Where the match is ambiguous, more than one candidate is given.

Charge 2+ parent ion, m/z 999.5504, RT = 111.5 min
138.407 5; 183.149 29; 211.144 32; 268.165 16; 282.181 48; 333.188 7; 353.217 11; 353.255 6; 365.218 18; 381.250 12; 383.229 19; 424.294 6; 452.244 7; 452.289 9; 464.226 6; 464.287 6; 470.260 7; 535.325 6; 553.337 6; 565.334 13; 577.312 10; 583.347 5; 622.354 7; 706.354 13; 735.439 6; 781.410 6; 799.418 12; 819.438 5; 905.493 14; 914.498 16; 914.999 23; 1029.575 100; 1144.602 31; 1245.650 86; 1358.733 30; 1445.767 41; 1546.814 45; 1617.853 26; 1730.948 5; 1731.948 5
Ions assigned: 183.149 = internal PL-CO, 211.144 = internal PL, 268.165 = b3, 282.181 = internal APL, 333.188 = y3, 353.217 = internal APLA, 353.255 = a4, 381.250 = b4, 383.229 = internal PLAT, 424.294 = a5, 452.289 = b5, 464.226 = y4, 470.260 = internal PLATS, 535.325 = b6-H2O, 553.337 = b6, 577.312 = y5, 583.347 = internal PLATSI, 622.354 = b7-H2O, 706.354 = y6, 735.439 = b8-H2O, 819.438 = y7, 905.493 = y17-H2O(2+), 914.498 = y17(2+), 914.999 = y17(2+)+i, 1029.575 = y9, 1144.602 = y10, 1245.650 = y11, 1358.733 = y12, 1445.767 = y13, 1546.814 = y14, 1617.853 = y15, 1730.948 = y16, 1731.948 = y16+i
Matches:
#1 VAPLATSITDPLIELMASR - very high, 99%
PTMs: none
Chemical formula: C88H152N22O28S
Calculated monoisotopic mass: 1997.0867 Da
Cleavages seen: 14 of 18
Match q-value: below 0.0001
Protein: Pyruvate dehydrogenase complex repressor (Pden_2929, A1B669)
Location: 74-92
Neutral mass: 1997.086 Da

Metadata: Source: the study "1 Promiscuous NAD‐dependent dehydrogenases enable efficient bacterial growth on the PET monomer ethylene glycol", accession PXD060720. Sample: Paracoccus denitrificans SD1. Sample conditions: material: cells. Peptides were generated by digestion with trypsin. The fragmentation method was HCD, and the measurements were made on Orbitrap Exploris 480.